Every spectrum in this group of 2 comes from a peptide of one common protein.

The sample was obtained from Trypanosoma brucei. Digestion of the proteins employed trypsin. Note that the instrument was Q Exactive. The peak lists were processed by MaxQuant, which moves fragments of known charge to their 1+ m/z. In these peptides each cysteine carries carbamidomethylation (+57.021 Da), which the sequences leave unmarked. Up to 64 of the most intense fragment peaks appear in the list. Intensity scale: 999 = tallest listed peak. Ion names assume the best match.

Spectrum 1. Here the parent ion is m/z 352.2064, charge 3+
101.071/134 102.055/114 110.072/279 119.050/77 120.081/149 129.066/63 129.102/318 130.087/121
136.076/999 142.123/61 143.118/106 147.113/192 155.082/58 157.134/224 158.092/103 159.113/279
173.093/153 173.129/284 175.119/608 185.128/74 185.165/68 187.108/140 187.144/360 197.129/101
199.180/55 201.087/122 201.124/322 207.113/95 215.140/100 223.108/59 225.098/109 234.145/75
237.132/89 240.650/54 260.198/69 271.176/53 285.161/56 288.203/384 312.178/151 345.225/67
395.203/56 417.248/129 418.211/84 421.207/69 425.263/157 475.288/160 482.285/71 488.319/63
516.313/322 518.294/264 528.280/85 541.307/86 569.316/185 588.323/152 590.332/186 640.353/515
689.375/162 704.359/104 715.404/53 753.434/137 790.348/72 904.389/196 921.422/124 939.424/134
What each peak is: {"y(1) +R": 175.119, "y(2) +L": 288.203, "y(3) +G": 345.225, "y(4) +H": 482.285, "y(5) +S": 569.316, "y(5)²⁺": 285.161, "y(6) +A": 640.353, "y(7) +L": 753.434, "b(2) +IT": 215.140, "y(1)-NH3": 158.092, "y(2)-NH3": 271.176, "b(2)-H2O": 197.129, "a(2)": 187.144, "internal SHGL": 395.203, "H immonium": 110.072}
Leading candidate: ITSLASHGLR - almost certain

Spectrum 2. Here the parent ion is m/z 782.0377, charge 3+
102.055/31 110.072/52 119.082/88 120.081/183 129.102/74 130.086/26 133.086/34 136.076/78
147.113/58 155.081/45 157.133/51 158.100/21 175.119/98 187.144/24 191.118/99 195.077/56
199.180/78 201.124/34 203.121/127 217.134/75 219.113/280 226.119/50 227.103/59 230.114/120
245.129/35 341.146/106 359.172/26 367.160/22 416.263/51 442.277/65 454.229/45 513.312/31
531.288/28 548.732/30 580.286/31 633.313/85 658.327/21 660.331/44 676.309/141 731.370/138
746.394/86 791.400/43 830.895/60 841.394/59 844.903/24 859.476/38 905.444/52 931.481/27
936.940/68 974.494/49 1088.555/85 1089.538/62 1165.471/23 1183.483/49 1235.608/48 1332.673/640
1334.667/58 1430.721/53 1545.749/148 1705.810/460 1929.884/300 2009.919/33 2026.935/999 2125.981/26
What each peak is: {"y(1) +R": 175.119, "y(3) +QL": 416.263, "y(4) +D": 531.288, "y(5) +E": 660.331, "y(6) +A": 731.370, "y(8) +SI": 931.481, "y(12)": 1430.721, "y(13) +D": 1545.749, "y(14)²⁺ +D": 830.895, "y(16)²⁺ +PD": 936.940, "y(17) +G": 1929.884, "y(18) +P": 2026.935, "y(19) +V": 2125.981, "b(2) +FA": 219.113, "y(18)-NH3": 2009.919, "a(2)": 191.118, "internal PG": 155.081, "internal SI": 201.124, "internal PGPD": 367.160, "E immonium": 102.055, "F immonium": 120.081}
Leading candidate: FAVPGPDDDRDVESIAEDQLR - almost certain

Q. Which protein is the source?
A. Calcium motive p-type ATPase, putative (Tb09.244.2570, Q38CW7).

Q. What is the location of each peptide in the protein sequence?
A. ITSLASHGLR (540-549), FAVPGPDDDRDVESIAEDQLR (992-1012).

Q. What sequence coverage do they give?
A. The peptides include 31 of the 1041 residues of the protein (3%).